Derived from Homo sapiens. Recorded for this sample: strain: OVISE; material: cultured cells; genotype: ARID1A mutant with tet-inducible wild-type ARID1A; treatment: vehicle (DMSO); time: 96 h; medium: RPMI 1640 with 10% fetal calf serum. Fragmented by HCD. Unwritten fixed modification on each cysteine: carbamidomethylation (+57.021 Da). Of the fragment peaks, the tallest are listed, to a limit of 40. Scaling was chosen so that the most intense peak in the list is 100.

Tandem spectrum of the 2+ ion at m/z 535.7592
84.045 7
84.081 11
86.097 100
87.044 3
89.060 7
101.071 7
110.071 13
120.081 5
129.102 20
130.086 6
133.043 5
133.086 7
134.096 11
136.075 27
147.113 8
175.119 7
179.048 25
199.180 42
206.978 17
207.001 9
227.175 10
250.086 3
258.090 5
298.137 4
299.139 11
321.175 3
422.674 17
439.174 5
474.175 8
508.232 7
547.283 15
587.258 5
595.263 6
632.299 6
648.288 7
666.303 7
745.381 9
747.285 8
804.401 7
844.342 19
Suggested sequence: LLPCLHSAC (firm)
PTMs: only the fixed ones; Precursor mass error: -1.0 ppm; Matched intensity: 56%; Bonds covered: 6 of 8; Residues the ladder does not order: H6-S7
Labelled peaks: 86.097 = immonium L/I | 110.071 = immonium H | 133.043 = immonium C(cam) | 179.048 = y1+ | 199.180 = a2+ | 227.175 = b2+ | 250.086 = y2+ | 258.090 = int(PC) | 422.674 = y7++ | 474.175 = y4+ | 508.232 = int(PCLH) | 587.258 = y5+ | 595.263 = int(PCLHS) | 666.303 = int(PCLHSA) | 747.285 = y6+ | 844.342 = y7+